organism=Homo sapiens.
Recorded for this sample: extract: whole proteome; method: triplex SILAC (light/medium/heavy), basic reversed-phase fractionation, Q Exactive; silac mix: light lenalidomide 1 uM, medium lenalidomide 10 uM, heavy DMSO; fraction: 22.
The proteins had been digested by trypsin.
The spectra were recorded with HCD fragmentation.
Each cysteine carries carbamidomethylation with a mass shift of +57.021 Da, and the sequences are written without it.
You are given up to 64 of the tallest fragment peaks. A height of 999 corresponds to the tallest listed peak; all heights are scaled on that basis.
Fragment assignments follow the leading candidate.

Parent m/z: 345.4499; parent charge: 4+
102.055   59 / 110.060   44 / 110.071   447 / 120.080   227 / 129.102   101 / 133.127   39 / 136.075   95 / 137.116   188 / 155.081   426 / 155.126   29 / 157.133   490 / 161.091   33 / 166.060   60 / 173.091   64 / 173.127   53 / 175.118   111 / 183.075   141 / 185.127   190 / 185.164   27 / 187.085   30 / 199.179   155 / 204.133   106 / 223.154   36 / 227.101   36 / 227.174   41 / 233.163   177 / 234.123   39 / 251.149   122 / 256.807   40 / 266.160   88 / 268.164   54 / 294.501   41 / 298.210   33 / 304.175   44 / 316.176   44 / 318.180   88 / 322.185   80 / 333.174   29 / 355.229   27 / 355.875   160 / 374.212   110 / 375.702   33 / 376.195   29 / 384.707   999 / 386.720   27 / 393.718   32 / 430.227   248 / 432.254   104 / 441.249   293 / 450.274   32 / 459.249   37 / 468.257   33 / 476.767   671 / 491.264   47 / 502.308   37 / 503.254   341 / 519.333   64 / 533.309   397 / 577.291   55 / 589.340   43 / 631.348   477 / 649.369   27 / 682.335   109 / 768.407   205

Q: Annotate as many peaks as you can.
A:
mz,ion
102.055,a1+
110.071,imm H
157.133,internal-AI-CO
173.091,a2+
175.118,y1+
183.075,b2-H2O+
185.127,internal-AI
199.179,internal-IL-CO
223.154,internal-IH-CO
227.174,internal-IL
251.149,internal-IH
256.807,y6+++
266.160,internal-HK
294.501,y7+++
298.210,internal-AIL
316.176,y5++
318.180,y8+++
322.185,internal-AIH
355.875,y9+++
374.212,y3+
375.702,y6-H2O++
376.195,y6-NH3++
384.707,y6++
441.249,y7++
468.257,y8-NH3++
476.767,y8++
503.254,y4+
533.309,y9++
631.348,y5+
768.407,y6+

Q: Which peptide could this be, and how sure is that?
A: EAILAIHKEAQR
Probability correct: 99%
Runners-up: nothing close

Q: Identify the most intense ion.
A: Identity of m/z 384.707: y6++ - the last 6 residues (HKEAQR), charge 2+.

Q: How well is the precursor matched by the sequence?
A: Theoretical m/z = 345.4505, thus error = -1.7 ppm.

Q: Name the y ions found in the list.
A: y1, y3, y4, y5, y6, y7, y8 and y9.